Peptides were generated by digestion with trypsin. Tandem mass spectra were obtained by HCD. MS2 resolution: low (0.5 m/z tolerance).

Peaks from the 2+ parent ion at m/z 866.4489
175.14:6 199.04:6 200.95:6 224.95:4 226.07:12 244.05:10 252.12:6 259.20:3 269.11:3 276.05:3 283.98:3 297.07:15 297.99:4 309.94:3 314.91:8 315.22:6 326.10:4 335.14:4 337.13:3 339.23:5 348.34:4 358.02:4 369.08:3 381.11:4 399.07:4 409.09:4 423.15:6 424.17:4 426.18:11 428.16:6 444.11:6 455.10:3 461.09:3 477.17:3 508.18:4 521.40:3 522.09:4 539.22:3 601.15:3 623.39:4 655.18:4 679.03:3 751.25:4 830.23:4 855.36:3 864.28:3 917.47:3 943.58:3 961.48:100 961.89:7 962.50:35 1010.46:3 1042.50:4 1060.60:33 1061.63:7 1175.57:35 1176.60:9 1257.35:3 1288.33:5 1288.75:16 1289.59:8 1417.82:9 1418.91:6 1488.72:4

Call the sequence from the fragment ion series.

The precursor at m/z 866.4489 with charge 2+ has a neutral mass of 1730.883 Da.

y ladder from the C-terminus, baseline water + proton = 19.018:
y1 175.14: +156.12 = R
y2 276.05: +100.91 = T
y3 423.15: +147.10 = F
y5 623.39: +200.24 = a gap (could be A + E, or L/I + S, or T + V, in either order)
y6 751.25: +127.86 = K/Q
y8 961.48: +210.23 = a gap (could be L/I + P, in either order)
y9 1060.60: +99.12 = V
y10 1175.57: +114.97 = D
y11 1288.75: +113.18 = L/I
y12 1417.82: +129.07 = E
y13 1488.72: +70.90 = A
Remaining mass between the last y ion and MH+: 243.17 = a gap (could be D + K/Q, or E + N, or G + W, or R + S, in either order)

b series (read from the N-terminus; start 1.007, a proton):
b2 244.05: +243.04 = a gap (could be D + K/Q, or E + N, or G + W, or R + S, in either order)
b3 314.91: +70.86 = A
b4 444.11: +129.20 = E

The steps fix [243.04]AELDV[210.23](K/Q)[200.24]FTR, where a mass stands for residues that they leave open. Read L as L or I.

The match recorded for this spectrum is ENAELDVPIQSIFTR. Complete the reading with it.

243.04 = EN (calculated 243.086)
210.23 = PI (calculated 210.137)
200.24 = SI (calculated 200.116)
The whole peptide comes to 1730.884 Da, against 1730.883 measured.

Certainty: 99%
Fragment annotation: 175.14 is y1; 226.07 is b2-H2O; 244.05 is b2; 259.20 is y2-NH3; 276.05 is y2; 297.07 is b3-H2O; 314.91 is b3; 423.15 is y3; 426.18 is b4-H2O; 444.11 is b4; 539.22 is b5-H2O; 623.39 is y5; 655.18 is b6-NH3; 751.25 is y6; 943.58 is y8-H2O; 961.48 is y8; 1042.50 is y9-H2O; 1060.60 is y9; 1061.63 is y9 isotope; 1175.57 is y10; 1176.60 is y10 isotope; 1288.75 is y11; 1289.59 is y11 isotope; 1417.82 is y12; 1418.91 is y12 isotope; 1488.72 is y13